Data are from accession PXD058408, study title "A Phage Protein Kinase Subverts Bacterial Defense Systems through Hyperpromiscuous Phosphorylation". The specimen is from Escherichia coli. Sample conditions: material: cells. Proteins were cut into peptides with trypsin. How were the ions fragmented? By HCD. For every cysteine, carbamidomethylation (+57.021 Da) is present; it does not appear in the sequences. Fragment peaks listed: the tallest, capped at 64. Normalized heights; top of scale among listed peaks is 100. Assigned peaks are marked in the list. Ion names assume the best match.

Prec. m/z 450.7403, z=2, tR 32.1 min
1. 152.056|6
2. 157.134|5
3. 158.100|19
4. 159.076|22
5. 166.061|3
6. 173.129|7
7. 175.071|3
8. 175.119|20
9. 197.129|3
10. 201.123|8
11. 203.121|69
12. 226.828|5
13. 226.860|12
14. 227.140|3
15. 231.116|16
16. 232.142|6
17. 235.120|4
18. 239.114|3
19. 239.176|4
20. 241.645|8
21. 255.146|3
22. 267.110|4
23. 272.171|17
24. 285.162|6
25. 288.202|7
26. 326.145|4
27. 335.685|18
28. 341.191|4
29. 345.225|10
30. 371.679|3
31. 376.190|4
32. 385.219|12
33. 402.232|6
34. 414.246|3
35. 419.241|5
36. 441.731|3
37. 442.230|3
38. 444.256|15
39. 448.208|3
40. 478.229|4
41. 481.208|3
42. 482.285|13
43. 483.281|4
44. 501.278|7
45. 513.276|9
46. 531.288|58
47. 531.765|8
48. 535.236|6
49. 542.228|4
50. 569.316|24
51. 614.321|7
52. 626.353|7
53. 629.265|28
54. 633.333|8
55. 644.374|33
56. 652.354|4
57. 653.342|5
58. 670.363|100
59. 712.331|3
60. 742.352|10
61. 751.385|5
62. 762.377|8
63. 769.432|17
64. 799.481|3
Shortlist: none found